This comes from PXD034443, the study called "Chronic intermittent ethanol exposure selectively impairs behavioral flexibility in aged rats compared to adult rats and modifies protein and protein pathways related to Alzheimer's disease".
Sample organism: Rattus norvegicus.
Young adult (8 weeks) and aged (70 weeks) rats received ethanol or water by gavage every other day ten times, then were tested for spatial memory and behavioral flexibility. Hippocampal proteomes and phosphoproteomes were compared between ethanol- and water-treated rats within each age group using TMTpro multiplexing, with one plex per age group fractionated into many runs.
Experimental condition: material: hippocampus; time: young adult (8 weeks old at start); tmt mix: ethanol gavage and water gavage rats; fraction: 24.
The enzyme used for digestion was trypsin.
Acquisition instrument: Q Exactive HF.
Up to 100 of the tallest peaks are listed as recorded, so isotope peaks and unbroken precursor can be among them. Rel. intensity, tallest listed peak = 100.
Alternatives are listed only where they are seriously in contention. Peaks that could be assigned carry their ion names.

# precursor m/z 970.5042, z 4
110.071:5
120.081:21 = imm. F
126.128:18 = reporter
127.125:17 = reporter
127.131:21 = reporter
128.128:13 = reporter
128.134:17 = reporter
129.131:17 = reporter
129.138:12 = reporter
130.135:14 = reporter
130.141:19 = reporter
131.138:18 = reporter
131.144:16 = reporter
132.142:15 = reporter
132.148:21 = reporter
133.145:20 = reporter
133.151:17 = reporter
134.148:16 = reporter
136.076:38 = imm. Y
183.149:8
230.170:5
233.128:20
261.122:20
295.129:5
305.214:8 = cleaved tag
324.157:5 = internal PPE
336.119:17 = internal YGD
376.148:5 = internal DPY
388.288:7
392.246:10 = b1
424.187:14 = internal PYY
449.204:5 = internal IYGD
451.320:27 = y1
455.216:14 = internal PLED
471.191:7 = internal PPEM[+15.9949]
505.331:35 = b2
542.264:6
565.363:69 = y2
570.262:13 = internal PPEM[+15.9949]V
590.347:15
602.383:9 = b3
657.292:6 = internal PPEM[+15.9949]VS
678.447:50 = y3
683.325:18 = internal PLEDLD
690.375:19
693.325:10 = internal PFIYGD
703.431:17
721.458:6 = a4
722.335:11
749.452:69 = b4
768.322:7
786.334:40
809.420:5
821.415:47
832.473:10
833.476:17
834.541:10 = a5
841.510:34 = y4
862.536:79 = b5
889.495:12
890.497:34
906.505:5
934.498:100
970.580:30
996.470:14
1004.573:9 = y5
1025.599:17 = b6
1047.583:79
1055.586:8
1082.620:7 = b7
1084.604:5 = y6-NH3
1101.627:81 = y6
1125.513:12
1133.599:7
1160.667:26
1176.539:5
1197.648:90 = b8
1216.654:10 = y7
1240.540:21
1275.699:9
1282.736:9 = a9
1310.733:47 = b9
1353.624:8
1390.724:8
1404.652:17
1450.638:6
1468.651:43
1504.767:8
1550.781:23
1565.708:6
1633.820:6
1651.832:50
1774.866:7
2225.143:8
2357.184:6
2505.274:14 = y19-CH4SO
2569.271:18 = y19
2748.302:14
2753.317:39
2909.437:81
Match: [+304.2071]-SLPFIYGDIPPEM[+15.9949]VSEPLEDLDPYYINK[+304.2071] (prob. 99%)
PTMs: a TMTpro tag on the N-terminus, oxidation on M13 and a TMTpro tag on K28
Elemental formula: C168[13C]14H274N32[15N]4O54S
Share of listed intensity explained: 55%
Bond coverage: 16 of 27
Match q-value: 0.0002
Residues the ladder does not order: P10-L21
Probably co-isolated: [+304.2071]-GVEIEGPLSAQTNWDIAHMISGFE, 3+, precursor 969.15. Ions: 295.129 = y2; 590.347 = b3; 703.431 = b4; 832.473 = b5; 889.495 = b6